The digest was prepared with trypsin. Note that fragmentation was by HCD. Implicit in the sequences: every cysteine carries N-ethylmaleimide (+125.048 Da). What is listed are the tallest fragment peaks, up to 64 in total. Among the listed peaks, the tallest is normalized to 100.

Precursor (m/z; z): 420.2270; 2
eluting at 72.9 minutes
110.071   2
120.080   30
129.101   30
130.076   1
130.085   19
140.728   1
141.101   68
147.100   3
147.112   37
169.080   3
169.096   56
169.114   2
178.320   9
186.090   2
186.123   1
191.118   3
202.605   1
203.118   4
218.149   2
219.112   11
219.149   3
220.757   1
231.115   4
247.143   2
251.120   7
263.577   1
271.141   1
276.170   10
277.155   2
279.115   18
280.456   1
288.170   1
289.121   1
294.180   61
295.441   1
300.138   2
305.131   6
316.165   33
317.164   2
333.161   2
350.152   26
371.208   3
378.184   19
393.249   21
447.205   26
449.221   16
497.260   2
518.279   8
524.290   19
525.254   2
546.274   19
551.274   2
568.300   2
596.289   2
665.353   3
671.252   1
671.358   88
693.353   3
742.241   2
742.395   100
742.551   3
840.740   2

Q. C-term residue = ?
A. K, that is, lysine.

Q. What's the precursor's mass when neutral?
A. (m/z − 1.00728) × 2 = 838.439 Da.

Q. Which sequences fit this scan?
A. PAFMVFK
Confidence: confident
Runners-up: none close

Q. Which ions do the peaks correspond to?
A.
120.08  imm. F
129.10  y1-H2O+
130.09  y1-NH3+
141.10  a2+
147.11  y1+
169.10  b2+
191.12  internal AF-CO
219.11  internal AF
219.15  internal VF-CO
231.12  internal MV
247.14  internal VF
251.12  internal FM-CO
276.17  y2-H2O+
277.16  y2-NH3+
279.12  internal FM
288.17  a3+
294.18  y2+
316.17  b3+
350.15  internal AFM
378.18  internal FMV
393.25  y3+
447.21  b4+
449.22  internal AFMV
518.28  a5+
524.29  y4+
525.25  internal FMVF
546.27  b5+
671.36  y5+
742.40  y6+

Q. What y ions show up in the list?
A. y1, y2, y3, y4, y5 and y6.

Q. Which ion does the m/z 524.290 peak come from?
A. m/z 524.290 = y4+; the last 4 residues (MVFK), charge 1+.